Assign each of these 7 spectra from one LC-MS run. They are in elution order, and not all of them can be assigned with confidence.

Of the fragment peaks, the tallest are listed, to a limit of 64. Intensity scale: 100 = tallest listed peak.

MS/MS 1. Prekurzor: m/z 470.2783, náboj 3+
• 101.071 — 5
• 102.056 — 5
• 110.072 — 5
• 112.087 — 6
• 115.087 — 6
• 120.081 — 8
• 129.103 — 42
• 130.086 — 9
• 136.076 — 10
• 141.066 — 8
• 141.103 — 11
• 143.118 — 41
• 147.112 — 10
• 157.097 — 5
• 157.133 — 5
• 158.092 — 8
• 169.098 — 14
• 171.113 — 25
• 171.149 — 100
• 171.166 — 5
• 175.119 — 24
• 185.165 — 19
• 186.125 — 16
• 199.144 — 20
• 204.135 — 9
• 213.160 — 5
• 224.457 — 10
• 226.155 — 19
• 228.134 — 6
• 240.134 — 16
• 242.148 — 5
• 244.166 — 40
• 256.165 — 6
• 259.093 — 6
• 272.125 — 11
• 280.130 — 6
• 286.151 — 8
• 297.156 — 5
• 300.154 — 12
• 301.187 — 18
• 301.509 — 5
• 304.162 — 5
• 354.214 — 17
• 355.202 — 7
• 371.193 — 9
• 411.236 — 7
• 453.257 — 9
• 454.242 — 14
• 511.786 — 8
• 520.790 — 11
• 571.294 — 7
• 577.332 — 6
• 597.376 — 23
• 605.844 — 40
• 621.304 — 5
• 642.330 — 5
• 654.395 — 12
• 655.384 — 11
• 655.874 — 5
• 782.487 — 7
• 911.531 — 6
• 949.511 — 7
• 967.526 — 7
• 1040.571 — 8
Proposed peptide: VVGLEEK(cam)PKQPK
Confidence in the match: low, 55%
Alternative assignments: VVGLEEKPK(cam)QPK, very low, 15%
Peaks accounted for under the best match:
• 101.071 — 5 <Q immonium>
• 102.056 — 5 <E immonium>
• 110.072 — 5 <unknown>
• 112.087 — 6 <unknown>
• 115.087 — 6 <unknown>
• 120.081 — 8 <unknown>
• 129.103 — 42 <y1-H2O>
• 130.086 — 9 <y1-NH3>
• 136.076 — 10 <unknown>
• 141.066 — 8 <unknown>
• 141.103 — 11 <unknown>
• 143.118 — 41 <unknown>
• 147.112 — 10 <y1>
• 157.097 — 5 <unknown>
• 157.133 — 5 <unknown>
• 158.092 — 8 <unknown>
• 169.098 — 14 <unknown>
• 171.113 — 25 <unknown>
• 171.149 — 100 <a2>
• 171.166 — 5 <unknown>
• 175.119 — 24 <unknown>
• 185.165 — 19 <unknown>
• 186.125 — 16 <unknown>
• 199.144 — 20 <b2>
• 204.135 — 9 <unknown>
• 213.160 — 5 <unknown>
• 224.457 — 10 <unknown>
• 226.155 — 19 <y2-H2O>
• 228.134 — 6 <unknown>
• 240.134 — 16 <unknown>
• 242.148 — 5 <y4-NH3++>
• 244.166 — 40 <y2>
• 256.165 — 6 <b3>
• 259.093 — 6 <unknown>
• 272.125 — 11 <unknown>
• 280.130 — 6 <unknown>
• 286.151 — 8 <unknown>
• 297.156 — 5 <unknown>
• 300.154 — 12 <int GLE>
• 301.187 — 18 <unknown>
• 301.509 — 5 <unknown>
• 304.162 — 5 <unknown>
• 354.214 — 17 <y3-H2O>
• 355.202 — 7 <y3-NH3>
• 371.193 — 9 <unknown>
• 411.236 — 7 <unknown>
• 453.257 — 9 <unknown>
• 454.242 — 14 <unknown>
• 511.786 — 8 <y8-H2O++>
• 520.790 — 11 <y8++>
• 571.294 — 7 <unknown>
• 577.332 — 6 <y9++>
• 597.376 — 23 <y5>
• 605.844 — 40 <y10++>
• 621.304 — 5 <unknown>
• 642.330 — 5 <unknown>
• 654.395 — 12 <unknown>
• 655.384 — 11 <y11++>
• 655.874 — 5 <unknown>
• 782.487 — 7 <y6>
• 911.531 — 6 <y7>
• 949.511 — 7 <unknown>
• 967.526 — 7 <unknown>
• 1040.571 — 8 <y8>

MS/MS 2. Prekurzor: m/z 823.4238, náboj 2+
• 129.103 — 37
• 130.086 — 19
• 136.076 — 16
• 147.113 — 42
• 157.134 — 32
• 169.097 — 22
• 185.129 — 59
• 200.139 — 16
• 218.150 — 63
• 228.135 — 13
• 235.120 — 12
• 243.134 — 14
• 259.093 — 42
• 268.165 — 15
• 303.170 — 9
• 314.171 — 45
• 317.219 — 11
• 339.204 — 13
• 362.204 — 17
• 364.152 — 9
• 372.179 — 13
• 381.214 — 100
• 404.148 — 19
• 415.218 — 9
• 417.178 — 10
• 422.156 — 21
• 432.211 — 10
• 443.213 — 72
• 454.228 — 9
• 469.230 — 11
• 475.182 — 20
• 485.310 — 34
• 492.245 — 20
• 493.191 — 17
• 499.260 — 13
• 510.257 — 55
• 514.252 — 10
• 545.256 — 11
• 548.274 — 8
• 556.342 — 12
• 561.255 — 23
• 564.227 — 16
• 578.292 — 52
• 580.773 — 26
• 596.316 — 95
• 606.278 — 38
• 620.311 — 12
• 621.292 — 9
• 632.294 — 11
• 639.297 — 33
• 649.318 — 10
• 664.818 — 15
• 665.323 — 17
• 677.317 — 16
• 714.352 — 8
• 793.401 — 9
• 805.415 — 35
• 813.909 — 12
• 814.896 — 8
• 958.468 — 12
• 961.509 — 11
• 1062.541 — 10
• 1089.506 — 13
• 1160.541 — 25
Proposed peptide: VAGAFHTHHMAPAVAK with an M+1 precursor
Confidence in the match: high, 90%
Calculated mass: 1643.8355 Da
Peaks accounted for:
• 129.103 — 37 <y1-H2O>
• 130.086 — 19 <y1-NH3>
• 136.076 — 16 <unknown>
• 147.113 — 42 <y1>
• 157.134 — 32 <unknown>
• 169.097 — 22 <unknown>
• 185.129 — 59 <unknown>
• 200.139 — 16 <a3>
• 218.150 — 63 <y2>
• 228.135 — 13 <b3>
• 235.120 — 12 <unknown>
• 243.134 — 14 <unknown>
• 259.093 — 42 <unknown>
• 268.165 — 15 <int PAV>
• 303.170 — 9 <unknown>
• 314.171 — 45 <unknown>
• 317.219 — 11 <y3>
• 339.204 — 13 <int APAV>
• 362.204 — 17 <unknown>
• 364.152 — 9 <unknown>
• 372.179 — 13 <unknown>
• 381.214 — 100 <unknown>
• 404.148 — 19 <unknown>
• 415.218 — 9 <unknown>
• 417.178 — 10 <unknown>
• 422.156 — 21 <unknown>
• 432.211 — 10 <unknown>
• 443.213 — 72 <unknown>
• 454.228 — 9 <unknown>
• 469.230 — 11 <unknown>
• 475.182 — 20 <unknown>
• 485.310 — 34 <y5>
• 492.245 — 20 <unknown>
• 493.191 — 17 <unknown>
• 499.260 — 13 <unknown>
• 510.257 — 55 <unknown>
• 514.252 — 10 <unknown>
• 545.256 — 11 <b10++>
• 548.274 — 8 <unknown>
• 556.342 — 12 <y6>
• 561.255 — 23 <unknown>
• 564.227 — 16 <unknown>
• 578.292 — 52 <unknown>
• 580.773 — 26 <b11++>
• 596.316 — 95 <unknown>
• 606.278 — 38 <unknown>
• 620.311 — 12 <unknown>
• 621.292 — 9 <unknown>
• 632.294 — 11 <unknown>
• 639.297 — 33 <unknown>
• 649.318 — 10 <unknown>
• 664.818 — 15 <b13++>
• 665.323 — 17 <y12-NH3++>
• 677.317 — 16 <unknown>
• 714.352 — 8 <b14++>
• 793.401 — 9 <unknown>
• 805.415 — 35 <unknown>
• 813.909 — 12 <precursor-H2O++>
• 814.896 — 8 <unknown>
• 958.468 — 12 <b9>
• 961.509 — 11 <y9>
• 1062.541 — 10 <y10>
• 1089.506 — 13 <b10>
• 1160.541 — 25 <b11>

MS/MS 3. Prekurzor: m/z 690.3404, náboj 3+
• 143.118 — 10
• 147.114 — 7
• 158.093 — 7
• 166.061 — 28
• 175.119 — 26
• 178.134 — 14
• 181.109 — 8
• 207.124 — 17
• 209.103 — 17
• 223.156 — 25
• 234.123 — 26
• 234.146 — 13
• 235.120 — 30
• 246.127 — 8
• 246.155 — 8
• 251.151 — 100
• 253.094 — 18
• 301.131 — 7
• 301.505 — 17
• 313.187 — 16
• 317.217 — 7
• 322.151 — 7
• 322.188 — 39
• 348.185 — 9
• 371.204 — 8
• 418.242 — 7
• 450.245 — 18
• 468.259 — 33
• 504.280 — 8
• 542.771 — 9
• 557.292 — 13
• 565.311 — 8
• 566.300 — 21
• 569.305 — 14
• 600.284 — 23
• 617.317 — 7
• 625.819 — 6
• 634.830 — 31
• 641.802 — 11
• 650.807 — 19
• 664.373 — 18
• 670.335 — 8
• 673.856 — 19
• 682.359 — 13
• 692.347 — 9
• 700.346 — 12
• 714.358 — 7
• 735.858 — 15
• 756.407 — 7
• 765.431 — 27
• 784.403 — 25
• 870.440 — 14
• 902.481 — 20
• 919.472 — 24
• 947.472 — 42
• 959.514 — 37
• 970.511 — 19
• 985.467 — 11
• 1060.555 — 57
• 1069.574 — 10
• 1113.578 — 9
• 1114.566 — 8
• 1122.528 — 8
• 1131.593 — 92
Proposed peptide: (cam)-LRNANSAYHDTVAMPHSK
Confidence in the match: low, 45%
Peaks accounted for:
• 143.118 — 10 <a1>
• 147.114 — 7 <y1>
• 158.093 — 7 <unknown>
• 166.061 — 28 <unknown>
• 175.119 — 26 <unknown>
• 178.134 — 14 <unknown>
• 181.109 — 8 <unknown>
• 207.124 — 17 <unknown>
• 209.103 — 17 <unknown>
• 223.156 — 25 <unknown>
• 234.123 — 26 <unknown>
• 234.146 — 13 <y2>
• 235.120 — 30 <unknown>
• 246.127 — 8 <unknown>
• 246.155 — 8 <unknown>
• 251.151 — 100 <unknown>
• 253.094 — 18 <unknown>
• 301.131 — 7 <unknown>
• 301.505 — 17 <unknown>
• 313.187 — 16 <unknown>
• 317.217 — 7 <unknown>
• 322.151 — 7 <int PHS>
• 322.188 — 39 <unknown>
• 348.185 — 9 <b6-H2O++>
• 371.204 — 8 <y3>
• 418.242 — 7 <unknown>
• 450.245 — 18 <y4-H2O>
• 468.259 — 33 <y4>
• 504.280 — 8 <unknown>
• 542.771 — 9 <b9++>
• 557.292 — 13 <unknown>
• 565.311 — 8 <unknown>
• 566.300 — 21 <unknown>
• 569.305 — 14 <unknown>
• 600.284 — 23 <b10++>
• 617.317 — 7 <unknown>
• 625.819 — 6 <unknown>
• 634.830 — 31 <unknown>
• 641.802 — 11 <b11-H2O++>
• 650.807 — 19 <b11++>
• 664.373 — 18 <unknown>
• 670.335 — 8 <y6>
• 673.856 — 19 <unknown>
• 682.359 — 13 <unknown>
• 692.347 — 9 <unknown>
• 700.346 — 12 <b12++>
• 714.358 — 7 <unknown>
• 735.858 — 15 <b13++>
• 756.407 — 7 <unknown>
• 765.431 — 27 <unknown>
• 784.403 — 25 <b7>
• 870.440 — 14 <y8>
• 902.481 — 20 <unknown>
• 919.472 — 24 <a8>
• 947.472 — 42 <b8>
• 959.514 — 37 <unknown>
• 970.511 — 19 <unknown>
• 985.467 — 11 <y9>
• 1060.555 — 57 <unknown>
• 1069.574 — 10 <unknown>
• 1113.578 — 9 <unknown>
• 1114.566 — 8 <unknown>
• 1122.528 — 8 <y10>
• 1131.593 — 92 <unknown>

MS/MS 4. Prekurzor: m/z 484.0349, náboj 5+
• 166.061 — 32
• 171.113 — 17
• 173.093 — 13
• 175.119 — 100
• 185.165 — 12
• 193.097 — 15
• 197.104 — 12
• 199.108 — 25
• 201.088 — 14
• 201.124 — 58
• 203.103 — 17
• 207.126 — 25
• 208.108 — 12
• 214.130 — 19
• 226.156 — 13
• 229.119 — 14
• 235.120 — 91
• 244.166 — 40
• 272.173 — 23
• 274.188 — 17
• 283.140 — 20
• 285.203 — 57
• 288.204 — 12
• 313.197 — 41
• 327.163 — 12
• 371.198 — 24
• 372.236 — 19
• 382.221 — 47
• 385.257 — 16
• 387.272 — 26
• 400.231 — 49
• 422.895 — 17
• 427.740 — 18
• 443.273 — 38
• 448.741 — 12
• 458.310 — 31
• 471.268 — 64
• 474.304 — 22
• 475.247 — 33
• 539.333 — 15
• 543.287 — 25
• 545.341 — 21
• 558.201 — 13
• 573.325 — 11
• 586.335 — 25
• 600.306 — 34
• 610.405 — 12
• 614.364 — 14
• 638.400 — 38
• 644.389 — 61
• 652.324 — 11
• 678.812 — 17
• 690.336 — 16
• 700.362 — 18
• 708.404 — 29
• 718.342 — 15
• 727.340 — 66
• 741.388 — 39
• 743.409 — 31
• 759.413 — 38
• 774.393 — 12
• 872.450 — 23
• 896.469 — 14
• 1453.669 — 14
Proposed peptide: RGVSAEQPHPTDEDHDWALVR with an M+1 precursor
Confidence in the match: high, 95%
Calculated mass: 2414.1363 Da
Peaks accounted for:
• 166.061 — 32 <unknown>
• 171.113 — 17 <int PT-CO>
• 173.093 — 13 <int AE-CO>
• 175.119 — 100 <y1>
• 185.165 — 12 <unknown>
• 193.097 — 15 <unknown>
• 197.104 — 12 <b2-NH3>
• 199.108 — 25 <int PT>
• 201.088 — 14 <int AE>
• 201.124 — 58 <unknown>
• 203.103 — 17 <unknown>
• 207.126 — 25 <int PH-CO>
• 208.108 — 12 <unknown>
• 214.130 — 19 <b2>
• 226.156 — 13 <unknown>
• 229.119 — 14 <unknown>
• 235.120 — 91 <int PH>
• 244.166 — 40 <unknown>
• 272.173 — 23 <unknown>
• 274.188 — 17 <y2>
• 283.140 — 20 <unknown>
• 285.203 — 57 <a3>
• 288.204 — 12 <unknown>
• 313.197 — 41 <b3>
• 327.163 — 12 <unknown>
• 371.198 — 24 <unknown>
• 372.236 — 19 <a4>
• 382.221 — 47 <b4-H2O>
• 385.257 — 16 <unknown>
• 387.272 — 26 <y3>
• 400.231 — 49 <b4>
• 422.895 — 17 <unknown>
• 427.740 — 18 <unknown>
• 443.273 — 38 <a5>
• 448.741 — 12 <y7++>
• 458.310 — 31 <y4>
• 471.268 — 64 <b5>
• 474.304 — 22 <unknown>
• 475.247 — 33 <unknown>
• 539.333 — 15 <unknown>
• 543.287 — 25 <unknown>
• 545.341 — 21 <unknown>
• 558.201 — 13 <int PTDED>
• 573.325 — 11 <unknown>
• 586.335 — 25 <unknown>
• 600.306 — 34 <b6>
• 610.405 — 12 <unknown>
• 614.364 — 14 <unknown>
• 638.400 — 38 <unknown>
• 644.389 — 61 <y5>
• 652.324 — 11 <unknown>
• 678.812 — 17 <y11++>
• 690.336 — 16 <unknown>
• 700.362 — 18 <unknown>
• 708.404 — 29 <unknown>
• 718.342 — 15 <y12-H2O++>
• 727.340 — 66 <y12++>
• 741.388 — 39 <unknown>
• 743.409 — 31 <unknown>
• 759.413 — 38 <y6>
• 774.393 — 12 <unknown>
• 872.450 — 23 <unknown>
• 896.469 — 14 <y7>
• 1453.669 — 14 <y12>

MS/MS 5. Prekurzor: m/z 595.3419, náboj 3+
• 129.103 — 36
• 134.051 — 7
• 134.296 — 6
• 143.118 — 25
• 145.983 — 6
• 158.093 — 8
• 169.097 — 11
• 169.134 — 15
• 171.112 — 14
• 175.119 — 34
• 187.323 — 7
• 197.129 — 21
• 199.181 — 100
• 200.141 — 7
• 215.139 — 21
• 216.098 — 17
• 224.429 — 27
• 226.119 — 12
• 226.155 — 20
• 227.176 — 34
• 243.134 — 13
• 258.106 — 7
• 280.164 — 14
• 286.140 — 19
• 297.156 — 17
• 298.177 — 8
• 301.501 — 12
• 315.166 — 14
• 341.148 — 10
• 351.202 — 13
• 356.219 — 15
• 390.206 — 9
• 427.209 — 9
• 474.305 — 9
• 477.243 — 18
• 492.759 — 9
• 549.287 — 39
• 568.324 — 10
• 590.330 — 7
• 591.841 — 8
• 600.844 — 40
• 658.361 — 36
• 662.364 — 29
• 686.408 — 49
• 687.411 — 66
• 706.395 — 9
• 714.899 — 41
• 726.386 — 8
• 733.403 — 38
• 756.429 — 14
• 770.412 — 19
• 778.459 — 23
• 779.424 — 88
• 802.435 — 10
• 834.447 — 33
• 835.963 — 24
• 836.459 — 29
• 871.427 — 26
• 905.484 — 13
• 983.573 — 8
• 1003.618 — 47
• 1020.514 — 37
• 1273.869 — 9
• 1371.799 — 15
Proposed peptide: IIELDKNRN(deam)NVVLSR
Confidence in the match: high, 90%
Alternative assignments: IIELDKNRNN(deam)VVLSR, very low, 5%
Calculated mass: 1782.9952 Da
Peaks accounted for under the best match:
• 129.103 — 36 <unknown>
• 134.051 — 7 <unknown>
• 134.296 — 6 <unknown>
• 143.118 — 25 <unknown>
• 145.983 — 6 <unknown>
• 158.093 — 8 <y1-NH3>
• 169.097 — 11 <unknown>
• 169.134 — 15 <unknown>
• 171.112 — 14 <unknown>
• 175.119 — 34 <y1>
• 187.323 — 7 <unknown>
• 197.129 — 21 <unknown>
• 199.181 — 100 <a2>
• 200.141 — 7 <unknown>
• 215.139 — 21 <unknown>
• 216.098 — 17 <unknown>
• 224.429 — 27 <unknown>
• 226.119 — 12 <unknown>
• 226.155 — 20 <unknown>
• 227.176 — 34 <b2>
• 243.134 — 13 <unknown>
• 258.106 — 7 <unknown>
• 280.164 — 14 <unknown>
• 286.140 — 19 <unknown>
• 297.156 — 17 <unknown>
• 298.177 — 8 <unknown>
• 301.501 — 12 <unknown>
• 315.166 — 14 <unknown>
• 341.148 — 10 <unknown>
• 351.202 — 13 <unknown>
• 356.219 — 15 <b3>
• 390.206 — 9 <unknown>
• 427.209 — 9 <unknown>
• 474.305 — 9 <y4>
• 477.243 — 18 <unknown>
• 492.759 — 9 <unknown>
• 549.287 — 39 <unknown>
• 568.324 — 10 <unknown>
• 590.330 — 7 <unknown>
• 591.841 — 8 <y10-H2O++>
• 600.844 — 40 <y10++>
• 658.361 — 36 <y11++>
• 662.364 — 29 <unknown>
• 686.408 — 49 <unknown>
• 687.411 — 66 <y6>
• 706.395 — 9 <y12-NH3++>
• 714.899 — 41 <y12++>
• 726.386 — 8 <unknown>
• 733.403 — 38 <unknown>
• 756.429 — 14 <unknown>
• 770.412 — 19 <y13-H2O++>
• 778.459 — 23 <unknown>
• 779.424 — 88 <y13++>
• 802.435 — 10 <y7>
• 834.447 — 33 <unknown>
• 835.963 — 24 <y14++>
• 836.459 — 29 <y14++ M+1>
• 871.427 — 26 <unknown>
• 905.484 — 13 <unknown>
• 983.573 — 8 <unknown>
• 1003.618 — 47 <unknown>
• 1020.514 — 37 <unknown>
• 1273.869 — 9 <unknown>
• 1371.799 — 15 <unknown>

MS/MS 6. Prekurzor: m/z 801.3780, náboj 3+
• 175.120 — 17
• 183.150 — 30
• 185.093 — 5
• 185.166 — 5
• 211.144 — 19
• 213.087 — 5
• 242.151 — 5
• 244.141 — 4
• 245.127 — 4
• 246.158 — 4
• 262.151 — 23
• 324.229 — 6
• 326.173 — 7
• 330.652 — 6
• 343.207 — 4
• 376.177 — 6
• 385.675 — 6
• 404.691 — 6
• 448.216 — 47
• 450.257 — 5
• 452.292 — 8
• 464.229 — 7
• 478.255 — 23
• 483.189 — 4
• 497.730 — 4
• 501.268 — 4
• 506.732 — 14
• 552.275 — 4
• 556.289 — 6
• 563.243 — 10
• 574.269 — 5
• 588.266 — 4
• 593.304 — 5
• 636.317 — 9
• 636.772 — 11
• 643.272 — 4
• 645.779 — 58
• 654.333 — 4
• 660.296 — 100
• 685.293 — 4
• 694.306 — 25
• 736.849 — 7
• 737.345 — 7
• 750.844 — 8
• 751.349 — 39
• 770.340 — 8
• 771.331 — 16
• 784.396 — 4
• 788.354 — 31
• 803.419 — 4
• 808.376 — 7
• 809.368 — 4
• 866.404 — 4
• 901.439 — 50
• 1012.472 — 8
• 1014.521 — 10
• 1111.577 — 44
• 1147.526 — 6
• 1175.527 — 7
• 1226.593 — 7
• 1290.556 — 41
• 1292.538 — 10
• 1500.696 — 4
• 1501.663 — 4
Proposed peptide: RSPHGTN(deam)GFGYDPILQPDGESR with an M+1 precursor
Confidence in the match: high, 90%
Calculated mass: 2400.1095 Da
Peaks accounted for:
• 175.120 — 17 <y1>
• 183.150 — 30 <int PI-CO>
• 185.093 — 5 <int SP>
• 185.166 — 5 <unknown>
• 211.144 — 19 <int PI>
• 213.087 — 5 <int DP>
• 242.151 — 5 <int LQ>
• 244.141 — 4 <b2>
• 245.127 — 4 <y2-NH3>
• 246.158 — 4 <unknown>
• 262.151 — 23 <y2>
• 324.229 — 6 <int PIL>
• 326.173 — 7 <int DPI>
• 330.652 — 6 <y6++>
• 343.207 — 4 <unknown>
• 376.177 — 6 <b7++>
• 385.675 — 6 <y7-H2O++>
• 404.691 — 6 <b8++>
• 448.216 — 47 <y4>
• 450.257 — 5 <a4>
• 452.292 — 8 <unknown>
• 464.229 — 7 <unknown>
• 478.255 — 23 <b4>
• 483.189 — 4 <int FGYD>
• 497.730 — 4 <b10-H2O++>
• 501.268 — 4 <unknown>
• 506.732 — 14 <b10++>
• 552.275 — 4 <unknown>
• 556.289 — 6 <y10++>
• 563.243 — 10 <y5>
• 574.269 — 5 <unknown>
• 588.266 — 4 <b11++>
• 593.304 — 5 <unknown>
• 636.317 — 9 <b6>
• 636.772 — 11 <b12-H2O++>
• 643.272 — 4 <y6-NH3>
• 645.779 — 58 <b12++>
• 654.333 — 4 <unknown>
• 660.296 — 100 <y6>
• 685.293 — 4 <b13-H2O++>
• 694.306 — 25 <b13++>
• 736.849 — 7 <unknown>
• 737.345 — 7 <unknown>
• 750.844 — 8 <b14++>
• 751.349 — 39 <b7>
• 770.340 — 8 <y7-H2O>
• 771.331 — 16 <y7-NH3>
• 784.396 — 4 <unknown>
• 788.354 — 31 <y7>
• 803.419 — 4 <unknown>
• 808.376 — 7 <b8>
• 809.368 — 4 <unknown>
• 866.404 — 4 <unknown>
• 901.439 — 50 <y8>
• 1012.472 — 8 <b10>
• 1014.521 — 10 <y9>
• 1111.577 — 44 <y10>
• 1147.526 — 6 <a11>
• 1175.527 — 7 <b11>
• 1226.593 — 7 <y11>
• 1290.556 — 41 <b12>
• 1292.538 — 10 <unknown>
• 1500.696 — 4 <b14>
• 1501.663 — 4 <unknown>

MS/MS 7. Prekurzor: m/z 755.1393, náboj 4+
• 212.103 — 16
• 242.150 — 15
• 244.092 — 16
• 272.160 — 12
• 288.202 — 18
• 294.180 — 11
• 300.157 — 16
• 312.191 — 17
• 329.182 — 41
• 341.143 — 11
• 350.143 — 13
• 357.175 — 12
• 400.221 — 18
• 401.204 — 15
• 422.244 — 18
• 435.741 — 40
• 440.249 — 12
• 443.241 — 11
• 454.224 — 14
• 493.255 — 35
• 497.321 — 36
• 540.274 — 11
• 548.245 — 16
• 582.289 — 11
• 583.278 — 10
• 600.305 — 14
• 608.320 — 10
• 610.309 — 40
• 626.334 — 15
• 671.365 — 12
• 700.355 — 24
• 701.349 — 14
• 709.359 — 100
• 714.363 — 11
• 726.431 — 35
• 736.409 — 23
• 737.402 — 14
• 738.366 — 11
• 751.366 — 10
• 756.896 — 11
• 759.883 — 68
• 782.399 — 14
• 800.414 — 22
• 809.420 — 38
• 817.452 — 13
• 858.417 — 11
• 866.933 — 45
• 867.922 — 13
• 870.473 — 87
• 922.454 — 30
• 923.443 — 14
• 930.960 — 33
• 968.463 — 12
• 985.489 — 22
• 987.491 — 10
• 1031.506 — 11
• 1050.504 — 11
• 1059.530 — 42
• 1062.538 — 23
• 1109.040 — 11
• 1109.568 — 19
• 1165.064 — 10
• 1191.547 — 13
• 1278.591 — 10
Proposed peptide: SLQATGLEVGSIQDVTPTPHN(deam)GC(cam)RPPKR with an M+1 precursor
Confidence in the match: moderate, 80%
Peaks accounted for:
• 212.103 — 16 <unknown>
• 242.150 — 15 <int LQ>
• 244.092 — 16 <int QD>
• 272.160 — 12 <int TGL>
• 288.202 — 18 <unknown>
• 294.180 — 11 <unknown>
• 300.157 — 16 <int GLE>
• 312.191 — 17 <unknown>
• 329.182 — 41 <b3>
• 341.143 — 11 <unknown>
• 350.143 — 13 <int PHN(deam)>
• 357.175 — 12 <int IQD>
• 400.221 — 18 <b4>
• 401.204 — 15 <int TGLE>
• 422.244 — 18 <unknown>
• 435.741 — 40 <y7++>
• 440.249 — 12 <unknown>
• 443.241 — 11 <unknown>
• 454.224 — 14 <unknown>
• 493.255 — 35 <y8++>
• 497.321 — 36 <y4>
• 540.274 — 11 <b6-H2O>
• 548.245 — 16 <int PTPHN(deam)>
• 582.289 — 11 <unknown>
• 583.278 — 10 <unknown>
• 600.305 — 14 <unknown>
• 608.320 — 10 <unknown>
• 610.309 — 40 <y10++>
• 626.334 — 15 <unknown>
• 671.365 — 12 <b7>
• 700.355 — 24 <y12-H2O++>
• 701.349 — 14 <unknown>
• 709.359 — 100 <y12++>
• 714.363 — 11 <unknown>
• 726.431 — 35 <unknown>
• 736.409 — 23 <unknown>
• 737.402 — 14 <unknown>
• 738.366 — 11 <unknown>
• 751.366 — 10 <y13-NH3++>
• 756.896 — 11 <unknown>
• 759.883 — 68 <y13++>
• 782.399 — 14 <b8-H2O>
• 800.414 — 22 <b8>
• 809.420 — 38 <y14++>
• 817.452 — 13 <unknown>
• 858.417 — 11 <y15-NH3++>
• 866.933 — 45 <y15++>
• 867.922 — 13 <unknown>
• 870.473 — 87 <y7>
• 922.454 — 30 <y16-NH3++>
• 923.443 — 14 <unknown>
• 930.960 — 33 <y16++>
• 968.463 — 12 <y8-NH3>
• 985.489 — 22 <y8>
• 987.491 — 10 <y17++>
• 1031.506 — 11 <unknown>
• 1050.504 — 11 <unknown>
• 1059.530 — 42 <y19++>
• 1062.538 — 23 <unknown>
• 1109.040 — 11 <unknown>
• 1109.568 — 19 <unknown>
• 1165.064 — 10 <y21-NH3++>
• 1191.547 — 13 <unknown>
• 1278.591 — 10 <unknown>

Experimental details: The analysed material came from Streptomyces peucetius subsp. caesius. Proteins were subjected to digestion with trypsin. Fragment spectra were generated by HCD and measured on Q Exactive HF.